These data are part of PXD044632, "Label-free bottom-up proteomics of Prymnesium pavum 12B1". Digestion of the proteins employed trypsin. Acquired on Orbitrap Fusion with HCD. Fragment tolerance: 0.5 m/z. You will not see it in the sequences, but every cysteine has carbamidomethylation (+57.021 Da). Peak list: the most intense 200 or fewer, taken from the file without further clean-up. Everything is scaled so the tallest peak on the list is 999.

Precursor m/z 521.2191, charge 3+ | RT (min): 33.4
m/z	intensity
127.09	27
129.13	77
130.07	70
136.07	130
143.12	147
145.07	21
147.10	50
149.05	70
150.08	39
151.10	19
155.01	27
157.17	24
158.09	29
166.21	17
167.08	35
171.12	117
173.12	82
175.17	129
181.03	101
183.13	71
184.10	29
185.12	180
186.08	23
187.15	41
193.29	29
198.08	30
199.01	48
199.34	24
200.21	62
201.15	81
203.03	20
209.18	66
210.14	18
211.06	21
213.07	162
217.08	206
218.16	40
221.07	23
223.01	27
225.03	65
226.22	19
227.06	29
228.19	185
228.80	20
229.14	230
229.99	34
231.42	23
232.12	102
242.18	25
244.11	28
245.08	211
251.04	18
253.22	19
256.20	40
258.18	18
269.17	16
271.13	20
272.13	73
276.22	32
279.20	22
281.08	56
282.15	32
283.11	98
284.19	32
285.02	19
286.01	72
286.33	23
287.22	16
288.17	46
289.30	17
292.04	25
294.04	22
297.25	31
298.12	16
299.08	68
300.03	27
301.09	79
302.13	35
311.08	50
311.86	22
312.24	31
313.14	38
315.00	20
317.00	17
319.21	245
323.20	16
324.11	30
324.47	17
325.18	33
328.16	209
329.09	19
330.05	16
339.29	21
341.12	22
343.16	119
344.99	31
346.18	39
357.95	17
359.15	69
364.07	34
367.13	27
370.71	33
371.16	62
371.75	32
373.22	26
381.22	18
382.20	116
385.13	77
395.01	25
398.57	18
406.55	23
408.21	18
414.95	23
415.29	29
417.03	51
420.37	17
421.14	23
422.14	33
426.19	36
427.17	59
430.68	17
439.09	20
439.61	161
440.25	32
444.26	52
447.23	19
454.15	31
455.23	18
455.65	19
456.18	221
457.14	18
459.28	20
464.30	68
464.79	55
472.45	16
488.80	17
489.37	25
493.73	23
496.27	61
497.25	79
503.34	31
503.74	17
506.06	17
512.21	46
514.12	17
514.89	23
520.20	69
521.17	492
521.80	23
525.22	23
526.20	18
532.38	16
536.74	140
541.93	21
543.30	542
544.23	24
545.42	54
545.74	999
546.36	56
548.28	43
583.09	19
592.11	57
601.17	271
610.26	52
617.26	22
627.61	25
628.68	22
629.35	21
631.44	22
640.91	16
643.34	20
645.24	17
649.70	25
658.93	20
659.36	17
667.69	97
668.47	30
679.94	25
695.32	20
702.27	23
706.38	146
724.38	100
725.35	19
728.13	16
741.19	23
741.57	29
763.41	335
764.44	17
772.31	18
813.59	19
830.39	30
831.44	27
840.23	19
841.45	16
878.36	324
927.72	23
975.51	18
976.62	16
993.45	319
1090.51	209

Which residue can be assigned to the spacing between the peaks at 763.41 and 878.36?
The gap is 114.95, which matches aspartate (D), residue mass 115.03.

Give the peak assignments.
175.17 is y1 +R | 232.12 is y2 +G | 319.21 is y3 +S | 456.18 is y4 +H | 543.30 is y5 +S | 706.38 is y6 +Y | 763.41 is y7 +G | 382.20 is y7²⁺ | 878.36 is y8 +D | 993.45 is y9 +D | 1090.51 is y10 +P | 545.74 is y10²⁺ | 667.69 is y12²⁺ +DE | 724.38 is y13²⁺ +L | 228.19 is b3 +GGL | 343.16 is b4 +D | 536.74 is y10-H2O²⁺ | 200.21 is a3 | 439.61 is y8²⁺ or y12-H2O³⁺ | 136.07 is imm. Y | 457.14 is y4 M+1 | 544.23 is y5 M+1 | 764.44 is y7 M+1

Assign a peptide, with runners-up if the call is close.
GGLDEPDDGYSHSGR (confidence 0.99)

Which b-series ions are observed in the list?
b3 and b4.